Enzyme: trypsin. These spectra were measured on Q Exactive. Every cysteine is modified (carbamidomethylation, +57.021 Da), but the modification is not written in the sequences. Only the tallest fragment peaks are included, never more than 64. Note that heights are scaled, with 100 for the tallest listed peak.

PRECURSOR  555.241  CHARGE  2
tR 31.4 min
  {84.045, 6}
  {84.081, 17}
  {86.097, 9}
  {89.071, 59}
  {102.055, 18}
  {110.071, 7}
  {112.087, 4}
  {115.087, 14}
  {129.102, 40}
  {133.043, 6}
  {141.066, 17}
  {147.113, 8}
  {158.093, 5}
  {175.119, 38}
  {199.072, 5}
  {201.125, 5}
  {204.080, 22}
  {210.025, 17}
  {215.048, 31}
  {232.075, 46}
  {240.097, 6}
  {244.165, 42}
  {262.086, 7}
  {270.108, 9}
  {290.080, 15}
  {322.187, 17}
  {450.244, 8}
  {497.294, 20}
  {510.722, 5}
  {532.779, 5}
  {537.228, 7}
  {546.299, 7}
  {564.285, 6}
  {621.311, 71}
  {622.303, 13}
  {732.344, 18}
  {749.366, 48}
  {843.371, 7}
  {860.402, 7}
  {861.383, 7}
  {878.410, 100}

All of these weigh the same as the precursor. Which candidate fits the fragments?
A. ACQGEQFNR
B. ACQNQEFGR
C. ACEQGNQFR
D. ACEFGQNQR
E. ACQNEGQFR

Candidate C, ACEQGNQFR.

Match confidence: very high
Fragment assignments:
mz,ion
878.41,y7
621.31,y5
749.37,y6
232.08,b2
175.12,y1
204.08,a2
102.06,imm E
732.34,y6-NH3
322.19,y2
290.08,int(CE)
450.24,y3
861.38,y7-NH3
860.40,y7-H2O
262.09,int(CE-CO)
564.29,y4
84.05,imm E-H2O
133.04,imm C(cam)
510.72,y8-H2O++
158.09,y1-NH3
112.09,imm R-NH3